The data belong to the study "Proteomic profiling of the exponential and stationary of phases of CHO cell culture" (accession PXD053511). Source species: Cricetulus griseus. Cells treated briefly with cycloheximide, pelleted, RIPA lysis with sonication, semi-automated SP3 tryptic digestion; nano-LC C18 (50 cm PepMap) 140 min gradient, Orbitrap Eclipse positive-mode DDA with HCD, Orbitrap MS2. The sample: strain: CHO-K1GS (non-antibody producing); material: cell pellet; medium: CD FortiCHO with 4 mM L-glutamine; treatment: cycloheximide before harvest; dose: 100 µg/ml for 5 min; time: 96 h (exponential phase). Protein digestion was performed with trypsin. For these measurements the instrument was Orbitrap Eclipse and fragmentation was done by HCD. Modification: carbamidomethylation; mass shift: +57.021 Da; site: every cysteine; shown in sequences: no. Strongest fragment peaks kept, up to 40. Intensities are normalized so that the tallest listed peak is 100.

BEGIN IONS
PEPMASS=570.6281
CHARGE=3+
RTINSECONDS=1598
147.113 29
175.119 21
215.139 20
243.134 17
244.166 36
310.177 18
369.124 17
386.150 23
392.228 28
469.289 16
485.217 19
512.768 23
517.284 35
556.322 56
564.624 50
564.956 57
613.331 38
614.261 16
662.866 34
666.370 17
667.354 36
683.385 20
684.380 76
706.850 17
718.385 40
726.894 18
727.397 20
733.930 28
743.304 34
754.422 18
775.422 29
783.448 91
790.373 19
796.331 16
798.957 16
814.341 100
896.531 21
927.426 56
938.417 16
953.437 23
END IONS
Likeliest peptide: CPQVEEAIVQSGHKK
Estimated confidence: 0.99
PTMs: only the fixed ones | Elemental formula: C72H120N22O24S | Calculated mass: 1708.8567 Da | Mass error: +3.4 ppm | Matched intensity: 77% | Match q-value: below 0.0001 | Source protein: Guanine nucleotide-binding protein-like 3 (Gnl3, A0A9J7F2E1) | Position in protein: 156-170 | Species: Cricetulus griseus | Neutral mass: 1708.862 Da | Stretches of unproven order: G12-K14
Peak annotations:
147.113  y1
369.124  b3-NH3
386.150  b3
392.228  y7++
469.289  y4
485.217  b4
517.284  y14+++
556.322  y5
564.624  prec-H2O+++
564.956  prec-NH3+++
613.331  y11++
614.261  b5
662.866  y12++
666.370  y6-H2O
667.354  y6-NH3
684.380  y6
718.385  y13-NH3++
726.894  y13++
727.397  y13++ M+1
743.304  b6
775.422  y14++
783.448  y7
796.331  b7-H2O
814.341  b7
896.531  y8
927.426  b8